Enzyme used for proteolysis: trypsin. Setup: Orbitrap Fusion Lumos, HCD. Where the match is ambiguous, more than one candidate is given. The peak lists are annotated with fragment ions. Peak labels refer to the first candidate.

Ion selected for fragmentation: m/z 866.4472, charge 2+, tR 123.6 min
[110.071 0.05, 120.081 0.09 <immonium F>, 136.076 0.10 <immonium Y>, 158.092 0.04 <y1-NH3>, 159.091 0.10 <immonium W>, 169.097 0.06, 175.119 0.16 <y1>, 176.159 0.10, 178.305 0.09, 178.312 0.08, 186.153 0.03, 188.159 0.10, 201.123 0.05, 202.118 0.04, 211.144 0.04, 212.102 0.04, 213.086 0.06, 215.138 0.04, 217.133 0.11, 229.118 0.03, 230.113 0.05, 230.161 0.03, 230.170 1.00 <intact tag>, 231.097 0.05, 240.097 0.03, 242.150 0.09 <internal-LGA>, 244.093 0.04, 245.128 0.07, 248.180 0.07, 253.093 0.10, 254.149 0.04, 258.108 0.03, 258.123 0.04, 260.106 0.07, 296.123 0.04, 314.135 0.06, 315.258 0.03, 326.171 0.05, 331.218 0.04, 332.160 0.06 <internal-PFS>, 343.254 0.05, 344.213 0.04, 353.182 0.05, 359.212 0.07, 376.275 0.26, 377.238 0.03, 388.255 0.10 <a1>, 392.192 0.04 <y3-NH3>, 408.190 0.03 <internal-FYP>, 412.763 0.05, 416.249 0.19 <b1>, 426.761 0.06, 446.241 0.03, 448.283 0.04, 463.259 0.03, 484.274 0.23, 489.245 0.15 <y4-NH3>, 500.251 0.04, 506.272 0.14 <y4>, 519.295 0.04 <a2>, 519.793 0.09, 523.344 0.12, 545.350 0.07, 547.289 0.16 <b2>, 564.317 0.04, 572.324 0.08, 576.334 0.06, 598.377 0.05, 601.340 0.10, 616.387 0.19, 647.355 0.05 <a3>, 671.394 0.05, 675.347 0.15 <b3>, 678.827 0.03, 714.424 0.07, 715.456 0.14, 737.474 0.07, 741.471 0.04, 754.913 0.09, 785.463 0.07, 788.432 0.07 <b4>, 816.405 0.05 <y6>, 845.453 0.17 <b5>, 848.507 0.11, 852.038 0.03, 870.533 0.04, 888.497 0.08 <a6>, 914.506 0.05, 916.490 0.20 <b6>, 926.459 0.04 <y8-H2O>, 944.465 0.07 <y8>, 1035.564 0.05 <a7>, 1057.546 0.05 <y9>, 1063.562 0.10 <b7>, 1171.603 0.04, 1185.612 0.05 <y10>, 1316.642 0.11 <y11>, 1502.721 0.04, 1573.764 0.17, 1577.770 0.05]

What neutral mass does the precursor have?
1730.880 Da, calculated as (m/z − 1.00728) × 2.

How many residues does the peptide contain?
12 residues long.

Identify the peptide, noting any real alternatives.
(+229.16)-WMQLGAFYPFSR [high, 99%]

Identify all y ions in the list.
y1, y4, y6, y8, y9, y10 and y11.

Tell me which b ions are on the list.
b1, b2, b3, b4, b5, b6 and b7.

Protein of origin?
Sucrase-isomaltase, intestinal (Mgam, A0A571BF69), residues 647 to 658; it is shared, with other genes numbering 2.

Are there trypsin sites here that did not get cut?
It has none.